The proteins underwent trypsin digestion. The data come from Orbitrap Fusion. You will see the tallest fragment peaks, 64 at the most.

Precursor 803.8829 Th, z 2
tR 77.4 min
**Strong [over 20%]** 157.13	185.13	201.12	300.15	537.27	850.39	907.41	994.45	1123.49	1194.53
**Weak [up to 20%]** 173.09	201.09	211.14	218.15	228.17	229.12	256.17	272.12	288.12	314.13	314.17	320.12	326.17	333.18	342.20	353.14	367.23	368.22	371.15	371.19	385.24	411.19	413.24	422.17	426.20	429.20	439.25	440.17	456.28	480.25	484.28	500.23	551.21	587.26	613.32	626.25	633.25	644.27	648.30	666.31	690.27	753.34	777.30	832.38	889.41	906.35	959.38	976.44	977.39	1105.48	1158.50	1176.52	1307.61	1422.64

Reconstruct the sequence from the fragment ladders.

Precursor: m/z 803.8829; charge: 2+; neutral mass: 1605.751 Da.

y ladder from the C-terminus, baseline water + proton = 19.018:
y2 218.15: +199.13 = tentatively A + K, order unknown
y3 333.18: +115.03 = D
y4 480.25: +147.07 = F
y5 537.27: +57.02 = G
y6 666.31: +129.04 = E
y7 753.34: +87.03 = S
y8 850.39: +97.05 = P
y9 907.41: +57.02 = G
y10 994.45: +87.04 = S
y11 1123.49: +129.04 = E
y12 1194.53: +71.04 = A
y13 1307.61: +113.08 = L/I
y14 1422.64: +115.03 = D
From the last y ion to the intact peptide (MH+): 184.12 = tentatively A + L/I, order unknown

b ladder, starting at 1.007 for a proton, read from the N-terminus:
b2 185.13: +184.12 = tentatively A + L/I, order unknown
b3 300.15: +115.02 = D
b4 413.24: +113.09 = L/I
b5 484.28: +71.04 = A
b6 613.32: +129.04 = E

Sequence with mass gaps: <184.12>DLAESGPSEGFD<199.13>. I and L are not distinguished.

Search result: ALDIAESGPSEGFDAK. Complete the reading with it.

184.12 Da is AL, whose residues add up to 184.121.
199.13 Da is AK, whose residues add up to 199.132.
The peptide's calculated mass is 1605.752 Da.

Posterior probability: 99%
Explained peaks:
ion	m/z
a2+	157.13
internal-AE-CO	173.09
b2+	185.13
internal-AE	201.09
y2-NH3+	201.12
y2+	218.15
internal-LD	229.12
internal-AES	288.12
b3+	300.15
internal-PSE	314.13
internal-IAE	314.17
internal-GFD	320.12
y3+	333.18
internal-LDI	342.20
internal-ESGP	371.15
a4+	385.24
b4+	413.24
internal-DIAE	429.20
a5+	456.28
y4+	480.25
b5+	484.28
y5+	537.27
b6+	613.32
internal-PSEGFD	633.25
y6-H2O+	648.30
y6+	666.31
y7+	753.34
y8-H2O+	832.38
y8+	850.39
y9-H2O+	889.41
y9+	907.41
y10-H2O+	976.44
y10+	994.45
y11-H2O+	1105.48
y11+	1123.49
y12-H2O+	1176.52
y12+	1194.53
y13+	1307.61
y14+	1422.64